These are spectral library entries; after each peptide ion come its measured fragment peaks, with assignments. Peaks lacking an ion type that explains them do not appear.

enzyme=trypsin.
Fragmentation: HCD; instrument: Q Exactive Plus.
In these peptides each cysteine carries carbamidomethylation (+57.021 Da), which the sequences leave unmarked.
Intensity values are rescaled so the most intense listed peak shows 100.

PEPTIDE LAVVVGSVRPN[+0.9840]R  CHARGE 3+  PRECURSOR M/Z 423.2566
157.133 82 a2
175.119 74 y1
185.128 69 b2
270.181 8 internal-AVV
272.134 8 y2-H2O
284.197 11 b3
290.146 8 y2
387.198 13 y3
393.715 26 y7 2+
443.248 73 y8 2+
492.782 93 y9 2+
542.317 100 y10 2+
577.835 49 y11 2+
768.404 10 y7-H2O
769.393 19 y7-NH3
868.467 12 y8-NH3
How sure: 0.98